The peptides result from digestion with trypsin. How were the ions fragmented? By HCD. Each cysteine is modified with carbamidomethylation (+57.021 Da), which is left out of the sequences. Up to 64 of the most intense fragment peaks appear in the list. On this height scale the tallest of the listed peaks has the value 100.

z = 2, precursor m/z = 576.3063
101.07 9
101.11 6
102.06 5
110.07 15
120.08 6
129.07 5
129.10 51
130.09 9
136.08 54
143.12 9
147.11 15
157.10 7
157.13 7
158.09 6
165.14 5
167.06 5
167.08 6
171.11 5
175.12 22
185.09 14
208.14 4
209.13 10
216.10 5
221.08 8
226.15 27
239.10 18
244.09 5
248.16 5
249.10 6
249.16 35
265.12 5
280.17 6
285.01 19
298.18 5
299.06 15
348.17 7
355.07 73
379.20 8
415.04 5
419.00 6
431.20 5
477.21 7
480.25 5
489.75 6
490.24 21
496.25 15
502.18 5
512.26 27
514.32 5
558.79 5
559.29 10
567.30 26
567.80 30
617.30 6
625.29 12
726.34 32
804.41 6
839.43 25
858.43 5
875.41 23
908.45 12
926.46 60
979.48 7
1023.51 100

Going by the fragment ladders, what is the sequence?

The precursor ion (m/z 576.3063, charge 2+) has a neutral mass of 1150.598 Da.

In the y series, reading runs from the C-terminus and begins at water plus a proton (19.018):
y1 175.12: +156.10 = R
y 496.25: +321.13 = a gap of unknown composition
y 625.29: +129.04 = E
y 726.34: +101.05 = T
y 839.43: +113.09 = L/I
y 926.46: +87.03 = S
y 1023.51: +97.05 = P
Last y ion to MH+: 128.10 = K

From these steps alone: KPSLTE<321.13>R. L is written for L/I.

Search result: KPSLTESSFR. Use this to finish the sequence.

321.13 = SSF (calculated 321.132)
Its calculated mass is 1150.598 Da, and the precursor gives 1150.598.

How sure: almost certain, 99%
Annotated peaks:
1023.51	y9
926.46	y8
726.34	y6
567.80	precursor-NH3++
512.26	y9++
226.15	b2
567.30	precursor-H2O++
839.43	y7
175.12	y1
496.25	y4
185.09	internal PS
908.45	y8-H2O
625.29	y5
209.13	b2-NH3
157.10	internal PS-CO
280.17	internal PSL-H2O
120.08	imm F
158.09	y1-NH3
167.08	internal PS-H2O
101.11	a1
298.18	internal PSL
102.06	imm E
208.14	b2-H2O